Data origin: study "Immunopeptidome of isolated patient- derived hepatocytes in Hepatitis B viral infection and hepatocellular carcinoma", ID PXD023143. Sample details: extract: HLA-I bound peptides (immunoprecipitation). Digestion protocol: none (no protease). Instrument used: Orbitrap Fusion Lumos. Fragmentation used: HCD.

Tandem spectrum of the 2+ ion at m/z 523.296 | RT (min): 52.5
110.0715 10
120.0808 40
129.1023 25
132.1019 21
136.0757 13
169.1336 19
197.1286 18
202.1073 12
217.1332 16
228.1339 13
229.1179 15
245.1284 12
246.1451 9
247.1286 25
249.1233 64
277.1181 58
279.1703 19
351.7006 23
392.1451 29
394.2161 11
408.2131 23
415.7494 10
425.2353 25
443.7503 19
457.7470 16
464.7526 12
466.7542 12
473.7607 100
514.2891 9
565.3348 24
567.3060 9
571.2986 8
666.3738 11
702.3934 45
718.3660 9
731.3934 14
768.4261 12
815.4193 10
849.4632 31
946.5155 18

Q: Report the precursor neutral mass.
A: 1044.577 Da; that is (m/z − 1.00728) times 2.

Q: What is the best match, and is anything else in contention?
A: VPFHGKTFI
Probability correct: 0.99

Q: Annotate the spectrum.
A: 132.1019 -> y1; 279.1703 -> y2; 565.3348 -> y5; 702.3934 -> y6; 351.7006 -> y6(2+); 849.4632 -> y7; 425.2353 -> y7(2+); 946.5155 -> y8; 473.7607 -> y8(2+); 197.1286 -> b2; 666.3738 -> b6; 457.7470 -> b8(2+); 246.1451 -> y4-NH3(2+); 464.7526 -> y8-H2O(2+); 169.1336 -> a2; 514.2891 -> p-H2O(2+); 217.1332 -> PF-CO internal; 245.1284 -> PF internal; 249.1233 -> TF internal; 567.3060 -> PFHGK internal; 110.0715 -> Imm-H; 120.0808 -> Imm-F

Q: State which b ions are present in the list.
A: b2, b6 and b8.

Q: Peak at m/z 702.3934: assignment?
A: Peak at m/z 702.3934, assigned y6: the last 6 residues (HGKTFI), charge 1+.

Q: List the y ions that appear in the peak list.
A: y1, y2, y5, y6, y7 and y8.

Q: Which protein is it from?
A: StAR-related lipid transfer protein 3 (STARD3, Q14849), residues 276 to 284.